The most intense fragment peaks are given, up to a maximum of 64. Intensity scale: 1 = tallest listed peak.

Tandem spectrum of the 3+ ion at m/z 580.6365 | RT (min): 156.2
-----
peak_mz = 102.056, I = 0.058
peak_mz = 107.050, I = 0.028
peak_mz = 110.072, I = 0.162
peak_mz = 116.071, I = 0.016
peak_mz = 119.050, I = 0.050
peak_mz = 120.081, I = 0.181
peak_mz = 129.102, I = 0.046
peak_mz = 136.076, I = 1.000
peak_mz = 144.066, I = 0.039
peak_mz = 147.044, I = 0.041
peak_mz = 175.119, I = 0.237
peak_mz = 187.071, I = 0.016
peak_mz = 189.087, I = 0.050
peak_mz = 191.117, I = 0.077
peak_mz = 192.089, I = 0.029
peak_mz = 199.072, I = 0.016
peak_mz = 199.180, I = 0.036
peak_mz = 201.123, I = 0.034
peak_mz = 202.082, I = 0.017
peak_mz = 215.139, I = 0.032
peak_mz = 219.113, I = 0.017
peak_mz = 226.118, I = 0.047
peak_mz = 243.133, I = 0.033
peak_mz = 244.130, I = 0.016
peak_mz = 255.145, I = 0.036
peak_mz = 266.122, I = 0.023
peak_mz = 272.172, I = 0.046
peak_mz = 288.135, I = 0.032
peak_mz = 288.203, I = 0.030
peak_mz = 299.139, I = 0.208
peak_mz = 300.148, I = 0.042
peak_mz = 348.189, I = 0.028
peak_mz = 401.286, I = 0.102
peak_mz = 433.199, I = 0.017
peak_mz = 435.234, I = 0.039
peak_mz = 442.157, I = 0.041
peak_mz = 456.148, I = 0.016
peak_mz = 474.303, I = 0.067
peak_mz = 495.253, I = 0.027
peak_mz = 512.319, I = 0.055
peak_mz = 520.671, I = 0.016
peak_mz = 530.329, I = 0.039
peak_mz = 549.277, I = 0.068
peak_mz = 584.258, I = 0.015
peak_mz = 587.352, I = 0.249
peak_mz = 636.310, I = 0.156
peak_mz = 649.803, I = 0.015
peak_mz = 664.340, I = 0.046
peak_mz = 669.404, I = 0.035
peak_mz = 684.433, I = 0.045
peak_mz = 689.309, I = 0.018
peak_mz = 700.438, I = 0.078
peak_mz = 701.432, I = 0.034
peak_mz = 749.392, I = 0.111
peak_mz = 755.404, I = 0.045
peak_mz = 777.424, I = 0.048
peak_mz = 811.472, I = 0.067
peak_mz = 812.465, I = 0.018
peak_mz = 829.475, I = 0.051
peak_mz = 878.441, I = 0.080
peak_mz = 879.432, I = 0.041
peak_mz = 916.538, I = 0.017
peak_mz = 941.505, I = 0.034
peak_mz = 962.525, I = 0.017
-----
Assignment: YSNIVTALELSNYPR
Reliability: 99%
Competing matches: none found
Elemental formula: C78H122N20O25; Calculated mass: 1738.8890 Da; Precursor error: -0.8 ppm; Explained intensity: 41%; Cleavages seen: 6 of 14; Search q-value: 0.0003; Order taken from the database: Y1-L8, E9-L10
What each peak is: 175.119 y1 | 272.172 y2 | 435.234 y3 | 549.277 y4 | 636.310 y5 | 878.441 y7 | 255.145 y2-NH3 | 201.123 int. VT | 202.082 int. SN | 215.139 int. LE-CO | 243.133 int. LE | 102.056 Imm-E | 136.076 Imm-Y

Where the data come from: Enzyme used for proteolysis: trypsin. What were the spectra measured on? Q Exactive.